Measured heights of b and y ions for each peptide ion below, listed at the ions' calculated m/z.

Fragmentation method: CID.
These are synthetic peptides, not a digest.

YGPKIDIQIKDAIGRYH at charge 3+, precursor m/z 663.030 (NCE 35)
{221.092, 15} b2,{319.140, 31} y2,{358.696, 31} y6++,{394.221, 15} b7++,{416.209, 62} y7++,{446.240, 46} b4
{458.250, 62} b8++,{475.241, 46} y3,{480.257, 200} y8++,{514.792, 31} b9++,{532.263, 461} y4,{536.799, 138} y9++
{559.324, 62} b5,{578.840, 31} b10++,{600.828, 46} y10++,{636.353, 400} b11++,{645.347, 446} y5,{657.370, 154} y11++
{671.872, 62} b12++,{674.351, 369} b6,{714.883, 185} y12++,{716.384, 461} y6,{728.414, 138} b13++,{756.925, 15} b14++
{771.425, 323} y13++,{787.435, 169} b7,{831.411, 1000} y7,{835.473, 215} y14++,{883.999, 138} y15++,{912.510, 46} y16++
{915.493, 446} b8,{916.507, 600} b16++,{959.506, 246} y8,{1028.578, 508} b9,{1072.590, 77} y9,{1156.672, 31} b10

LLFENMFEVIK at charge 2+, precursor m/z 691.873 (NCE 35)
{227.175, 140} b2,{260.197, 40} y2,{359.265, 80} y3,{374.244, 50} b3,{488.308, 190} y4,{503.286, 70} b4
{578.789, 1000} y9++,{617.329, 60} b5,{635.376, 390} y5,{748.370, 60} b6,{766.417, 120} y6,{880.460, 420} y7
{895.438, 40} b7,{1009.502, 340} y8,{1024.481, 70} b8,{1123.549, 100} b9,{1156.571, 1000} y9,{1236.633, 180} b10
{1269.655, 20} y10

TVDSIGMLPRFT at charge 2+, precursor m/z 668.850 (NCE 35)
{201.123, 21} b2,{267.134, 31} y2,{316.150, 42} b3,{382.710, 10} y6++,{403.182, 31} b4,{423.235, 52} y3
{467.763, 42} y8++,{516.266, 146} b5,{520.288, 1000} y4,{535.787, 52} b10++,{568.792, 73} y10++,{573.288, 94} b6
{609.321, 438} b11++,{618.326, 250} y11++,{633.372, 375} y5,{704.328, 31} b7,{764.412, 115} y6,{817.412, 219} b8
{821.434, 719} y7,{934.518, 42} y8,{1021.550, 42} y9,{1070.566, 31} b10,{1136.577, 125} y10,{1217.635, 10} b11

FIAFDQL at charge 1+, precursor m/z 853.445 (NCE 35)
{260.160, 20} y2,{261.160, 50} b2,{332.197, 100} b3,{375.187, 60} y3,{479.265, 140} b4,{522.256, 230} y4
{593.293, 500} y5,{594.292, 530} b5,{706.377, 50} y6,{722.351, 1000} b6

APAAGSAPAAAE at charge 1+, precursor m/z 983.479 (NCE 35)
{311.171, 80} b4,{368.193, 30} b5,{455.225, 150} b6,{458.225, 950} y5,{526.262, 670} b7,{529.262, 210} y6
{616.294, 40} y7,{623.315, 100} b8,{673.315, 140} y8,{694.352, 320} b9,{744.352, 180} y9,{765.389, 810} b10
{815.389, 150} y10,{836.426, 1000} b11,{912.442, 20} y11

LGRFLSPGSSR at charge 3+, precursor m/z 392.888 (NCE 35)
{175.119, 20} y1,{252.132, 1000} y5++,{262.151, 10} y2,{294.187, 20} b5++,{295.648, 100} y6++,{337.703, 160} b6++
{349.183, 40} y3,{352.190, 40} y7++,{386.229, 20} b7++,{406.204, 180} y4,{414.740, 30} b8++,{474.282, 20} b4
{503.257, 340} y5,{503.775, 90} y9++,{532.286, 100} y10++,{587.366, 50} b5,{590.289, 30} y6,{674.398, 280} b6

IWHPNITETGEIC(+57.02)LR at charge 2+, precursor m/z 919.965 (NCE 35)
{437.230, 280} b3,{448.234, 20} y3,{561.318, 50} y4,{648.325, 10} b5,{701.853, 100} y12++,{747.382, 40} y6
{761.409, 530} b6,{770.383, 470} y13++,{776.367, 20} b13++,{832.909, 30} b14++,{848.429, 70} y7,{862.457, 50} b7
{863.422, 50} y14++,{977.472, 40} y8,{991.500, 40} b8,{1078.520, 120} y9,{1191.604, 40} y10,{1278.611, 30} b11
{1305.647, 80} y11,{1391.695, 30} b12,{1402.699, 1000} y12,{1539.758, 20} y13,{1664.810, 10} b14

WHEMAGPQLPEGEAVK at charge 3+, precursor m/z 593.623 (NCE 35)
{365.193, 430} y7++,{405.174, 20} b7++,{421.735, 80} y8++,{469.203, 240} b8++,{503.282, 70} y5,{525.745, 1000} b9++
{534.290, 40} y10++,{562.801, 40} y11++,{574.271, 20} b10++,{584.229, 110} b4,{632.325, 30} y6,{638.793, 30} b11++
{655.266, 40} b5,{712.287, 50} b6,{729.378, 900} y7,{731.825, 20} b13++,{767.343, 20} b14++,{816.877, 70} b15++
{842.462, 90} y8,{937.398, 220} b8,{1050.483, 150} b9

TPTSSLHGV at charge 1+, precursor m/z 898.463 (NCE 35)
{312.167, 441} y3,{387.187, 17} b4,{425.251, 153} y4,{474.219, 34} b5,{512.283, 119} y5,{587.304, 186} b6
{599.315, 407} y6,{700.362, 576} y7,{724.362, 1000} b7,{781.384, 627} b8,{797.415, 119} y8

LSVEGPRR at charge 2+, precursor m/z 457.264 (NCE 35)
{175.119, 350} y1,{201.123, 140} b2,{243.151, 1000} y4++,{300.192, 30} b3,{307.672, 80} y5++,{331.220, 10} y2
{357.206, 270} y6++,{370.208, 10} b7++,{400.722, 350} y7++,{428.273, 110} y3,{429.234, 170} b4,{485.294, 480} y4
{486.256, 100} b5,{614.337, 110} y5,{713.405, 40} y6,{739.410, 340} b7,{800.437, 30} y7

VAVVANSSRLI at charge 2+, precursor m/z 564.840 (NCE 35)
{171.113, 90} b2,{270.181, 330} b3,{288.179, 140} y5++,{369.250, 210} b4,{401.287, 110} y3,{430.253, 40} y8++
{440.287, 250} b5,{479.788, 680} y9++,{488.319, 170} y4,{515.306, 60} y10++,{554.330, 30} b6,{575.351, 160} y5
{641.362, 50} b7,{689.394, 650} y6,{728.394, 60} b8,{760.431, 1000} y7,{859.500, 650} y8,{958.568, 210} y9
{1029.605, 20} y10